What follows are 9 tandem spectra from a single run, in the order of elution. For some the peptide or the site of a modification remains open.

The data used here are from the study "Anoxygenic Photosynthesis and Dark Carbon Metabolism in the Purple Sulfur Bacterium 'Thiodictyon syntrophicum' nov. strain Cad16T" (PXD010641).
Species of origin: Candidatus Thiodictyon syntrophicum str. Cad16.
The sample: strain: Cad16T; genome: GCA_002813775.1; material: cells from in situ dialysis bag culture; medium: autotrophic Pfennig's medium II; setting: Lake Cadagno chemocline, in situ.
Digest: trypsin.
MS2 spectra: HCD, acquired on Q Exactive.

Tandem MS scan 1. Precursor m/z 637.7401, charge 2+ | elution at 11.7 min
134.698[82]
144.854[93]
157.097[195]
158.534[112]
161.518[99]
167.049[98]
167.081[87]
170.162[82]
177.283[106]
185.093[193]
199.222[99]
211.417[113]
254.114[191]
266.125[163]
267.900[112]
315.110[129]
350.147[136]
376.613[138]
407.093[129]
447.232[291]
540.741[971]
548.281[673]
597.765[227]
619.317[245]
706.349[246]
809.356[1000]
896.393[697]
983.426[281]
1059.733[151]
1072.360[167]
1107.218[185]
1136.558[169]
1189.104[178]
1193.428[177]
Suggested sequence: none found

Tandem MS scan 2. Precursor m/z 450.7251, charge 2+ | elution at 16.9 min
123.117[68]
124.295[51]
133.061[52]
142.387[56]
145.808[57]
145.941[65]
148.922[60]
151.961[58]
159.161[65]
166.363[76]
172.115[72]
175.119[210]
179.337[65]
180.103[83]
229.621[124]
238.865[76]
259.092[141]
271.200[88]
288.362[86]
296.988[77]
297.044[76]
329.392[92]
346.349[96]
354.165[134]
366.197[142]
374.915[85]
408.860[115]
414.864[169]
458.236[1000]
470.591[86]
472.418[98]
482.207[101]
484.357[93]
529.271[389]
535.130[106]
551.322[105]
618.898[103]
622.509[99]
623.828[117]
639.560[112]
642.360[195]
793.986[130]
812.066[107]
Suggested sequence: EELEQPR - 0.30
Fragment ions:
529.271: y_4
175.119: y_1
642.360: y_5
259.092: b_2
354.165: b_3-H2O

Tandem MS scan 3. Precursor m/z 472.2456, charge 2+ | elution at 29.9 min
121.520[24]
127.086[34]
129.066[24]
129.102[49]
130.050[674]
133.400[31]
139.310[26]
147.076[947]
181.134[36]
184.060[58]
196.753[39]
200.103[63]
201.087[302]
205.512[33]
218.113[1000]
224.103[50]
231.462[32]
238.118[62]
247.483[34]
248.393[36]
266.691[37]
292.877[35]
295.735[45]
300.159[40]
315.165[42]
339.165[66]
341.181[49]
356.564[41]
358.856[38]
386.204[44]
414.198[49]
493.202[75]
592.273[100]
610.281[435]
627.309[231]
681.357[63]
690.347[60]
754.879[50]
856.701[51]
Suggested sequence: GPSATNVVAQ - 0.80
Fragment ions:
218.113: y_2
147.076: y_1
130.050: y_1-NH3
610.281: b_7-NH3
201.087: y_2-NH3
627.309: b_7
200.103: y_2-H2O
224.103: b_3-H2O
414.198: b_5
386.204: a_5
315.165: internal TNV
300.159: y_3-NH3
127.086: a_2
129.066: y_1-H2O

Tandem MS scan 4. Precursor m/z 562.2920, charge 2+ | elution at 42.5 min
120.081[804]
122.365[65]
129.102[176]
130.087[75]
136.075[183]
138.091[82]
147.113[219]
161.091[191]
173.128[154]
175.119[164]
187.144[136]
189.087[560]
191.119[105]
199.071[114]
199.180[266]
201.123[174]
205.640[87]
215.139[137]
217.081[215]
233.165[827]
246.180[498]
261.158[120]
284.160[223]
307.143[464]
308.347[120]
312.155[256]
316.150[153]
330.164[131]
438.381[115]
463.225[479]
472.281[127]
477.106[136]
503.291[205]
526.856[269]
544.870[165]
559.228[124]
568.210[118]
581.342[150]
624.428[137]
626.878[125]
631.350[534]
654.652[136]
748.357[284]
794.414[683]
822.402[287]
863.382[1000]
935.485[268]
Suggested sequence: DTLYQISQR - 0.90
Modified residues: none | Chemical formula: C48H78N14O17 | Theoretical neutral mass: 1122.5669 Da | Error: +2.2 ppm | Source protein: Signal transduction protein (THSYN_20750, A0A2K8UC06) | Residues: 52-60
Fragment ions:
794.414: y_6
189.087: a_2
631.350: y_5
312.155: b_3-H2O
217.081: b_2
503.291: y_4
136.075: imm. Y
175.119: y_1
330.164: b_3
199.071: b_2-H2O

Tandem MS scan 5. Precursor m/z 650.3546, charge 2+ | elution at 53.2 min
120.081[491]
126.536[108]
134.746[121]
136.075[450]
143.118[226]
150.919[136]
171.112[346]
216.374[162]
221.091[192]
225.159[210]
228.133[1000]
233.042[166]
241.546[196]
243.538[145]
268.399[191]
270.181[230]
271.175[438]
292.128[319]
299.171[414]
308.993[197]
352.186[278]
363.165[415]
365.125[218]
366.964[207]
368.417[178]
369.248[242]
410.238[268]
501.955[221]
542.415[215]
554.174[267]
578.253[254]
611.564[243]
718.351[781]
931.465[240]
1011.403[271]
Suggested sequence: GLVVVNPPYGER - 0.50
Fragment ions:
718.351: y_6
136.075: imm. Y
171.112: b_2
410.238: internal VVNP
369.248: b_4
931.465: y_8
270.181: b_3
143.118: a_2

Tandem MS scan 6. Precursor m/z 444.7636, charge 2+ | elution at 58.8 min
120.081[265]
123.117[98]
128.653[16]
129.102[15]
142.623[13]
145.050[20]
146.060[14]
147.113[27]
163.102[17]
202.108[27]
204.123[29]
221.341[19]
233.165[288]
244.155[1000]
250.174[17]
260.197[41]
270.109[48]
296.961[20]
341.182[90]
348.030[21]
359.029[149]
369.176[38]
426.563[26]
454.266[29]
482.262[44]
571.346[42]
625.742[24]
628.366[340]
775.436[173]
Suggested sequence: LFGPDVLK - 0.90
Modified residues: none | Chemical formula: C43H69N9O11 | Theoretical neutral mass: 887.5117 Da | Error: +1.1 ppm | Source protein: Cytochrome b561 bacterial/Ni-hydrogenase domain-containing protein (THSYN_30980, A0A2K8UIK3) | Residues: 42-49
Fragment ions:
628.366: y_6
233.165: a_2
120.081: imm. F
775.436: y_7
270.109: internal GPD
571.346: y_5
260.197: y_2
369.176: internal GPDV
147.113: y_1
129.102: y_1-H2O

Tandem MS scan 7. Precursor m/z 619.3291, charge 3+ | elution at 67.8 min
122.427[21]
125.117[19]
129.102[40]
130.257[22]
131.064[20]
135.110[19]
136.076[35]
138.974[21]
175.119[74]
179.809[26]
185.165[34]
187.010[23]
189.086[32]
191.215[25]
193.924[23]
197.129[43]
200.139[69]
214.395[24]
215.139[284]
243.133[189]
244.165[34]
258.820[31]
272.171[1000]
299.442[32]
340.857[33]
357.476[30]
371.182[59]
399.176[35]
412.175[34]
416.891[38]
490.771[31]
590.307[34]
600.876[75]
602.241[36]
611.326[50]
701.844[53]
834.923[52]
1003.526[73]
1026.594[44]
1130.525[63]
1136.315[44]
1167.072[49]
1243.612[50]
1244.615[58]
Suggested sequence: no reliable match

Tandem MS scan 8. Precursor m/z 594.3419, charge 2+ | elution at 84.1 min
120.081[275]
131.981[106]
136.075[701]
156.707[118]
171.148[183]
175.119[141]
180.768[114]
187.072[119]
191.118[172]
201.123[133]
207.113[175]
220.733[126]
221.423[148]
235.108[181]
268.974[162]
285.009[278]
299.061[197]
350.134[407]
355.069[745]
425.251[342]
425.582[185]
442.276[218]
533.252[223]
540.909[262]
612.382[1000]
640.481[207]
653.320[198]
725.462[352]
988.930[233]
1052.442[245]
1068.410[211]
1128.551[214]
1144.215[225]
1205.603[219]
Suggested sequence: YADLLGIPGLR - 0.95
Modified residues: none | Chemical formula: C55H90N14O15 | Theoretical neutral mass: 1186.6710 Da | Error: -1.5 ppm | Source protein: Plasmid stabilization protein (THSYN_19080, A0A2K8UB81) | Residues: 57-67
Fragment ions:
612.382: y_6
136.075: imm. Y
350.134: b_3
725.462: y_7
425.251: y_4-NH3
442.276: y_4
235.108: b_2
207.113: a_2
175.119: y_1

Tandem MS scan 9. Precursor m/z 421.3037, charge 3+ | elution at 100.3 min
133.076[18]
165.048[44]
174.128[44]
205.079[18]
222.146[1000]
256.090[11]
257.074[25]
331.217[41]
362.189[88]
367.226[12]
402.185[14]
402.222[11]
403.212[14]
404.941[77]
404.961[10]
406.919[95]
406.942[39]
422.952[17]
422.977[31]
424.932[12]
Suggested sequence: no confident match